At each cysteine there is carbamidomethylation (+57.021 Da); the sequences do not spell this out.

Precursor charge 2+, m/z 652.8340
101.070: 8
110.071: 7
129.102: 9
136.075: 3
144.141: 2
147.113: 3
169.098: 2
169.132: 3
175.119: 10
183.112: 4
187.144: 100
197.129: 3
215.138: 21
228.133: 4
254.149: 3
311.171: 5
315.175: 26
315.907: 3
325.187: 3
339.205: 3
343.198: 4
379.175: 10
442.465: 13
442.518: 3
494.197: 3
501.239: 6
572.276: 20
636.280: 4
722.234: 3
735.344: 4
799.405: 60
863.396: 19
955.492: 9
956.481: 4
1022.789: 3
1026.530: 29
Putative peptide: TIAGVGAVAADGM(+15.99)R
Reliability: 99%
Alternative assignments: none
Chemical formula: C53H93N17O19S
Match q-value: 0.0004
Protein: UPF0597 protein HMPREF9195_02031 (HMPREF9195_02031, A0AA87TFR5)
Protein positions: 404-417
Precursor neutral mass: 1303.653 Da
Order not shown by the fragments: T1-I2, A3-G4, G6-A7, G12-M13
Explained peaks: [(175.12, "y1"), (187.14, "a2"), (197.13, "b2-H2O"), (215.14, "b2"), (228.13, "internal AGV"), (315.18, "y3-CH4SO"), (325.19, "b4-H2O"), (343.20, "b4"), (379.18, "y3"), (494.20, "y4"), (501.24, "y11-H2O^2"), (572.28, "y6-CH4SO"), (636.28, "y6"), (735.34, "y7"), (799.41, "y9-CH4SO"), (863.40, "y9"), (955.49, "y11-CH4SO"), (1026.53, "y12-CH4SO")]

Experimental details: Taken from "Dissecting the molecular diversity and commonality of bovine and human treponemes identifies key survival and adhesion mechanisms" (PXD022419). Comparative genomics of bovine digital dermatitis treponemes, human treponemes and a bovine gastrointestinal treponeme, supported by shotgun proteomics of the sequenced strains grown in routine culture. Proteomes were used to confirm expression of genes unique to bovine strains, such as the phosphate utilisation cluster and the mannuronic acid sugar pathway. Experimental condition: material: cell pellet. The protease used was trypsin. Instrument used: Q Exactive.